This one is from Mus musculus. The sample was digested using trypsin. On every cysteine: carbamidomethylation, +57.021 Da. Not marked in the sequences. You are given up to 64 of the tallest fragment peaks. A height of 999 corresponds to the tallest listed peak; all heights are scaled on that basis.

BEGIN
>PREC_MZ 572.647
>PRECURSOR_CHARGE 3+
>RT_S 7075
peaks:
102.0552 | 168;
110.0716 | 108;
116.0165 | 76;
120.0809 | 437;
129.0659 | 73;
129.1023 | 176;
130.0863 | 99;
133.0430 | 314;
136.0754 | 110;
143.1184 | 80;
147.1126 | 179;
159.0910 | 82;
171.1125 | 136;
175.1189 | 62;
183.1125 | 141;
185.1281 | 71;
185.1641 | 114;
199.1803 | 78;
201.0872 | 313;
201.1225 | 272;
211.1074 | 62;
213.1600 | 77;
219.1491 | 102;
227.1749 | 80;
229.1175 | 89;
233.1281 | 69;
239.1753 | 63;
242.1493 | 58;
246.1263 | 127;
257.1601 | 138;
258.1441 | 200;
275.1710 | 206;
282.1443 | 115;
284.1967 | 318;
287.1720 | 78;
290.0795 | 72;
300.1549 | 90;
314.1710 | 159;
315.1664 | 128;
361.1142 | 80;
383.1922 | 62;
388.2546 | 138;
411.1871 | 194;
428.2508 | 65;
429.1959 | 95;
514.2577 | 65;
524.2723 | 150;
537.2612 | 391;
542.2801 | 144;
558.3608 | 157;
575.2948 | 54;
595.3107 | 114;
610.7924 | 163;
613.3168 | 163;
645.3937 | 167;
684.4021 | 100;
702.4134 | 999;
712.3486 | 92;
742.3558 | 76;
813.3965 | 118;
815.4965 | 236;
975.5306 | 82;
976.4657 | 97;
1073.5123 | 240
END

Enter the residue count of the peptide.
A total of 14 residues.

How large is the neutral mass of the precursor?
Computed: 1714.919 Da. Method: (m/z − 1.00728) × 3.

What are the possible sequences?
LGLLVFPYTHQNWK (99%)

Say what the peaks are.
147.1126 -> y1; 575.2948 -> y4; 712.3486 -> y5; 813.3965 -> y6; 976.4657 -> y7; 1073.5123 -> y8; 537.2612 -> y8++; 610.7924 -> y9++; 171.1125 -> b2; 284.1967 -> b3; 129.1023 -> y1-H2O; 130.0863 -> y1-NH3; 143.1184 -> a2; 110.0716 -> immonium H; 120.0809 -> immonium F; 136.0754 -> immonium Y; 159.0910 -> immonium W
Probably co-isolated: EVAELAECIGSGLIQK (3+), giving 229.1175 -> b2; 275.1710 -> y2; 300.1549 -> b3; 388.2546 -> y3; 429.1959 -> b4; 542.2801 -> b5; 558.3608 -> y5; 613.3168 -> b6; 645.3937 -> y6; 702.4134 -> y7; 742.3558 -> b7; 815.4965 -> y8; 975.5306 -> y9